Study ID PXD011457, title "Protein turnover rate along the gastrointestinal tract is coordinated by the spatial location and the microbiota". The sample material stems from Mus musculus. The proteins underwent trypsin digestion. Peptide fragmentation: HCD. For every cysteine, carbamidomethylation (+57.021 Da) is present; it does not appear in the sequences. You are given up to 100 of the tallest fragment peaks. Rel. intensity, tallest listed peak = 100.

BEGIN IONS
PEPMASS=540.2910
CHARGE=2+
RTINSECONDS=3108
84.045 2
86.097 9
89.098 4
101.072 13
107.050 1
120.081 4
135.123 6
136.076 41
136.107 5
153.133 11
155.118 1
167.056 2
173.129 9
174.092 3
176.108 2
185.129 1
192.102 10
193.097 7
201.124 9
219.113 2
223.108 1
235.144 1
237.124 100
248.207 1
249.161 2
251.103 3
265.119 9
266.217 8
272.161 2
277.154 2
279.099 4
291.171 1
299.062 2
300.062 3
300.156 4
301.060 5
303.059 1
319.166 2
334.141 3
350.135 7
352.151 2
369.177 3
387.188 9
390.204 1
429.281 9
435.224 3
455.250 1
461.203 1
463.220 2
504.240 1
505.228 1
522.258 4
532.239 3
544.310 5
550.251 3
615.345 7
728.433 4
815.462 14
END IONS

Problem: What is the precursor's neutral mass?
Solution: Taking the proton mass 1.00728 off the m/z and then multiplying by 2 gives 1078.567 Da.

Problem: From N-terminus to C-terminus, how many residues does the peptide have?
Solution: 9 residues in total.

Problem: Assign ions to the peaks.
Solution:
153.13 y1
266.22 y2
429.28 y3
544.31 y4
615.35 y5
728.43 y6
815.46 y7
265.12 b2
352.15 b3
135.12 y1-H2O
136.11 y1-NH3
248.21 y2-H2O
334.14 b3-H2O
237.12 a2
173.13 SL-CO internal
185.13 LA internal
201.12 SL internal
223.11 YS-CO internal
249.16 YL-CO internal
251.10 YS internal
272.16 SLA internal
277.15 YL internal
279.10 DY internal
300.16 LAD internal
350.14 ADY internal
387.19 SLAD internal
435.22 YSLA internal
463.22 LADY internal
86.10 immonium L/I
136.08 immonium Y

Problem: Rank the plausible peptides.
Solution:
1. TYSLADYLK[+6.0201], 99%

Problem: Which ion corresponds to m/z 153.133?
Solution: The ion y1 accounts for m/z 153.133: the last residue (K), charge 1+.